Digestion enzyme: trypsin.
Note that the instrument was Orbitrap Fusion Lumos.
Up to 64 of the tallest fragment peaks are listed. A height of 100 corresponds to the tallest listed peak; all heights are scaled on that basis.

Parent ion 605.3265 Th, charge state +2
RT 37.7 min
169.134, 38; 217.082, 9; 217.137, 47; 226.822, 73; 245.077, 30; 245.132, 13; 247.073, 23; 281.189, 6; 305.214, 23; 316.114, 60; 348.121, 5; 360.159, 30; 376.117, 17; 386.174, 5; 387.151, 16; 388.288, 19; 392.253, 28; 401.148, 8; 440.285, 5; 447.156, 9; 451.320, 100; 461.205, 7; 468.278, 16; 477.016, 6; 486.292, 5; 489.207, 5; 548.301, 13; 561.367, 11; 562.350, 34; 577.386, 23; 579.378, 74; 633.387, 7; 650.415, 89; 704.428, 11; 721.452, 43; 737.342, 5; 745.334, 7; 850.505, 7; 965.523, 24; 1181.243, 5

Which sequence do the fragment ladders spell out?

The precursor m/z of 605.3265 at charge 2+ translates to a neutral mass of 1208.638 Da.

y series, read from the C-terminus, beginning at water plus a proton (19.018):
y1 451.320: +432.302 = K(+304.21)
y2 579.378: +128.058 = Q
y3 650.415: +71.037 = A
y4 721.452: +71.037 = A
y6 965.523: +244.071 = possibly D + E, or M(+15.99) + P (order not shown)
Gap between the last y ion and the whole peptide (MH+): 244.12 = possibly F + P, or L/I + M (order not shown)

b ions in order from the N-terminus, measured from a proton (1.007):
b2 245.132: +244.125 = possibly F + P, or L/I + M (order not shown)
b3 360.159: +115.027 = D

Across the two ladders, b 360.159 to the complement of y 721.452: 129.04 = E

Putting the steps together: {244.125}DEAAQK[TMTpro]. This is not a full sequence.

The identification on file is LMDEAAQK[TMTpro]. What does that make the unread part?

LM weighs 244.125, for the gap of 244.125.
Calculated mass 1208.640 Da; observed 1208.638 Da.

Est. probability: 0.99
Annotation: 451.320 is y1 | 650.415 is y3 | 579.378 is y2 | 316.114 is internal DEA | 217.137 is a2 | 721.452 is y4 | 562.350 is y2-17 | 360.159 is b3 | 245.077 is internal DE | 965.523 is y6 | 305.214 is tag ion | 247.073 is internal MD | 376.117 is internal MDE | 387.151 is internal DEAA | 245.132 is b2 | 561.367 is y2-18 | 704.428 is y4-17 | 217.082 is internal DE-28 | 447.156 is internal MDEA | 633.387 is y3-17